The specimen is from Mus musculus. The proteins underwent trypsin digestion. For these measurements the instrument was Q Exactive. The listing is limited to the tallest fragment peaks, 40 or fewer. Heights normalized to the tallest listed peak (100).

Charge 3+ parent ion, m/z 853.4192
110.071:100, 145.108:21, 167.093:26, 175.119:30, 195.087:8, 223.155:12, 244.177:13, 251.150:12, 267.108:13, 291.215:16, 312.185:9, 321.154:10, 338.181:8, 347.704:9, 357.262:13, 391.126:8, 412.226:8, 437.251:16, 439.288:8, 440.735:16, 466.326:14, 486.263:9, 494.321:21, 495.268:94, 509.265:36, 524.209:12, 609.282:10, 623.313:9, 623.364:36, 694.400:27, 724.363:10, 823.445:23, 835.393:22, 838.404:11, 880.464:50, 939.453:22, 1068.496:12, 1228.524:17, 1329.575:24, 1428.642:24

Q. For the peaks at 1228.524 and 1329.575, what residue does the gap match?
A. Delta = 101.051; match: threonine (T) (residue mass 101.048).

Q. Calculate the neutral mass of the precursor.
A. Neutral mass = 3 × (m/z − 1.00728) = 2557.236 Da.

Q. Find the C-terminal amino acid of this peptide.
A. Arginine (R).

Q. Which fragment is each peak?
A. 175.119 is y1 +R, 338.181 is y2 +Y, 437.251 is y3 +V, 623.313 is y5 +GE, 724.363 is y6 +T, 838.404 is y7 +N, 939.453 is y8 +T, 1068.496 is y9 +E, 1228.524 is y10 +C(cam), 1329.575 is y11 +T, 1428.642 is y12 +V, 244.177 is b1 +(itraq4)-V, 357.262 is b2 +L, 494.321 is b3 +H, 623.364 is b4 +E, 312.185 is b4^2, 694.400 is b5 +A, 347.704 is b5^2, 823.445 is b6 +E, 412.226 is b6^2, 880.464 is b7 +G, 440.735 is b7^2, 509.265 is b8^2 +H, 321.154 is y2-NH3, 466.326 is a3, 167.093 is GH-CO internal, 195.087 is GH internal, 223.155 is LH-CO internal, 251.150 is LH internal, 267.108 is HE internal, 391.126 is TC(cam)E internal, 110.071 is immonium H, 145.108 is whole tag

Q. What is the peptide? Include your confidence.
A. {"(itraq4)-VLHEAEGHIVTC(cam)ETNTGEVYR": "99%"}

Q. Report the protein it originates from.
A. Small nuclear ribonucleoprotein Sm D3 (Snrpd3, P62320), residues 9 to 29.

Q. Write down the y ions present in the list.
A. y1, y2, y3, y5, y6, y7, y8, y9, y10, y11 and y12.

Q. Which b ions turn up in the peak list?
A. b1, b2, b3, b4, b5, b6, b7 and b8.